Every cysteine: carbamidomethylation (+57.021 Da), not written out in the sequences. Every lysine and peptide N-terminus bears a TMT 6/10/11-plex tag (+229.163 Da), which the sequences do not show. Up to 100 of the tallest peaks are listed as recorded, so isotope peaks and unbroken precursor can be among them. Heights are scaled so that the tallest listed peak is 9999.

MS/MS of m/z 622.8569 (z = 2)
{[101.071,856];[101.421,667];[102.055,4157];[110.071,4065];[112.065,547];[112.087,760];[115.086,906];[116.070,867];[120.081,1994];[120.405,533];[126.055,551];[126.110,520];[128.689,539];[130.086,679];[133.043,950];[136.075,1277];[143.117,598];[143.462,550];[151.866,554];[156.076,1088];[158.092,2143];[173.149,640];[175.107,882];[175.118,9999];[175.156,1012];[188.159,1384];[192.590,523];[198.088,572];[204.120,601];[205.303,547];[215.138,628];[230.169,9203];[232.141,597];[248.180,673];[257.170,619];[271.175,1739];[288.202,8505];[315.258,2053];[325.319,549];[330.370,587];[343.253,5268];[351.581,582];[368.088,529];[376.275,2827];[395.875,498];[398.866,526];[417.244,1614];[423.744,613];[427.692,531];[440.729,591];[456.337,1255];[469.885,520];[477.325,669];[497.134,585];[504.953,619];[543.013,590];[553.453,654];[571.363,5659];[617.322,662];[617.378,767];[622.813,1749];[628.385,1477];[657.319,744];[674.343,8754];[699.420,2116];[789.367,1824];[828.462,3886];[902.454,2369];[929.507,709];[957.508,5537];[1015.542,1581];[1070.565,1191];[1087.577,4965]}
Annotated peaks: [(175.118, "y1 +R"), (288.202, "y2 +L"), (417.244, "y3 +E"), (617.322, "y5 +AE"), (674.343, "y6 +G"), (789.367, "y7 +D"), (902.454, "y8 +I"), (343.253, "b1 +L"), (456.337, "b2 +I"), (571.363, "b3 +D"), (628.385, "b4 +G"), (699.420, "b5 +A"), (828.462, "b6 +E"), (957.508, "b7 +E"), (158.092, "y1-NH3"), (271.175, "y2-NH3"), (657.319, "y6-NH3"), (315.258, "a1"), (929.507, "a7"), (102.055, "imm. E"), (112.087, "imm. R-NH3"), (230.169, "cleaved tag")]
Putative peptide: LIDGAEELR, 0.99
Mods: only the fixed ones
Calculated monoisotopic mass: 1243.6975 Da
Precursor mass error: +1.4 ppm
Intensity explained: 63%
Cleavages seen: 8 of 8
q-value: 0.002
Protein: Guanylate cyclase (NEMVEDRAFT_v1g175727, A7SZ80)
Residues: 208-216
Protein's organism: Nematostella vectensis
Measured neutral mass: 1243.699 Da
Specificity: one end was not made by the enzyme

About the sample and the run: The material is from Nematostella vectensis. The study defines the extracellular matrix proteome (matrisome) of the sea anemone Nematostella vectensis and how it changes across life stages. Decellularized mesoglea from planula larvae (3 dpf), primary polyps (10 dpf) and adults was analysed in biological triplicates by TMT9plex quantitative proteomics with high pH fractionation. Sample conditions: material: decellularized mesoglea (extracellular matrix). Protease: trypsin. The instrument used was Q Exactive.